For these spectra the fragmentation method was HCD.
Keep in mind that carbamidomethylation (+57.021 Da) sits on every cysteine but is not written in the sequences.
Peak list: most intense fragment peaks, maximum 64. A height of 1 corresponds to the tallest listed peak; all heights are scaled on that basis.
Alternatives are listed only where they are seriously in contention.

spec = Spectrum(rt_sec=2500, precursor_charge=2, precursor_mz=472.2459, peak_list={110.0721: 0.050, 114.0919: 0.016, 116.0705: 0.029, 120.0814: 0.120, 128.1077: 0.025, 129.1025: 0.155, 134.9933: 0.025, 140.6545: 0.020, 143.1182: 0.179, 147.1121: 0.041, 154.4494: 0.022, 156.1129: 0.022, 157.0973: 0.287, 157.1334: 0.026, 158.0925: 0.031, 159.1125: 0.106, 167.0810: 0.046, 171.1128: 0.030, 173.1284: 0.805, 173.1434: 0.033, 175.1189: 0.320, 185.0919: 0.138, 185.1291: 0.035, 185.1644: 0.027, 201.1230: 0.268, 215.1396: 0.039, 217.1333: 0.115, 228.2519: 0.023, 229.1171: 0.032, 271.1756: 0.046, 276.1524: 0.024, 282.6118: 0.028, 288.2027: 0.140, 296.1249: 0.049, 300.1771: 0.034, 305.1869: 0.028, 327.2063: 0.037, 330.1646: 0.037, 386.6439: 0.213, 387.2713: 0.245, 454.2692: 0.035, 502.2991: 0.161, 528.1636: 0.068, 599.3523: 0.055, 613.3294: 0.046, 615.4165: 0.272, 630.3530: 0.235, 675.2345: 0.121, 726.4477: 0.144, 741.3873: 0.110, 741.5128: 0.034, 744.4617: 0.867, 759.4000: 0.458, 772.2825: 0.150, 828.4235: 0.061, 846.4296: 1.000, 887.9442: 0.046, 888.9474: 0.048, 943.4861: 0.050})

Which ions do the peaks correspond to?
y1 175.1189
y2 288.2027
y3 387.2713
y4 502.2991
y5 630.3530
y6 759.4000
y7 846.4296
b2 185.0919
y1-NH3 158.0925
y2-NH3 271.1756
y5-NH3 613.3294
y6-H2O 741.3873
y7-H2O 828.4235
b2-H2O 167.0810
b3-H2O 296.1249
a2 157.0973
parent 943.4861

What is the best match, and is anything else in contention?
PSEQDVLR (prob. 0.99)

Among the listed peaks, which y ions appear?
y1, y2, y3, y4, y5, y6 and y7.

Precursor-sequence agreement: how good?
The computed m/z is 472.2458; the error is therefore +0.2 ppm.

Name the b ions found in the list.
b2.